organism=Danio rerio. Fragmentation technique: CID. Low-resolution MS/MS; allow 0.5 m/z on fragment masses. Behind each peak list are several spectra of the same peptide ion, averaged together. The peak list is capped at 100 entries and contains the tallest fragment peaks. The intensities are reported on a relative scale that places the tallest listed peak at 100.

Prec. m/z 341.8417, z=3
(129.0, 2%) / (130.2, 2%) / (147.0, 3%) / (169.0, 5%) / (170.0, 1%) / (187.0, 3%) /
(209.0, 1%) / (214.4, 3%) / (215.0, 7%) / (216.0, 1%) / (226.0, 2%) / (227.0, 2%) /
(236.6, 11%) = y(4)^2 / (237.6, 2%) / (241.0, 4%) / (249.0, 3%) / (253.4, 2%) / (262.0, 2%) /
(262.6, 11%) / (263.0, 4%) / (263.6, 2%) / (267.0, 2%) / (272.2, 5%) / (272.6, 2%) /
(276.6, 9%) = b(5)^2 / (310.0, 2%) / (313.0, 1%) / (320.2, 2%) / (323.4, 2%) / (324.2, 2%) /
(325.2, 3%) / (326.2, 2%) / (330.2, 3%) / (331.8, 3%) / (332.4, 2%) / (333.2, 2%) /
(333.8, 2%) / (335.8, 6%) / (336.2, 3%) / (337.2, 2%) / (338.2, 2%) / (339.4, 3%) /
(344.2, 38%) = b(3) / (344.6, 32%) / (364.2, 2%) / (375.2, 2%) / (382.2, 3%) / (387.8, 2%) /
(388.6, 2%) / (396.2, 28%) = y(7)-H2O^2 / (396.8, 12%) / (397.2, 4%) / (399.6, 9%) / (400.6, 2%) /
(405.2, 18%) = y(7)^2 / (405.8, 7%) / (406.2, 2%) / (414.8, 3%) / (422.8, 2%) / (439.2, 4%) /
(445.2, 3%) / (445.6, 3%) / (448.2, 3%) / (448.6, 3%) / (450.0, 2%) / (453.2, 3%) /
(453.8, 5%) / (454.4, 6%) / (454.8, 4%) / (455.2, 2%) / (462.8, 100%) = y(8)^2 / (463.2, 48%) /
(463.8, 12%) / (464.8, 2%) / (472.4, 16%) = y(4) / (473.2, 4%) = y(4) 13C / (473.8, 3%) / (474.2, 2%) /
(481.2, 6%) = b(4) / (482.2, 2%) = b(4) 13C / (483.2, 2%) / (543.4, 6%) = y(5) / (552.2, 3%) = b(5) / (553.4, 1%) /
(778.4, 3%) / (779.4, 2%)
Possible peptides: {"VDEHAPLDK": "99%"}
Elemental formula: C44H70N12O16
Theoretical neutral mass: 1022.5033 Da
Intensity explained: 44%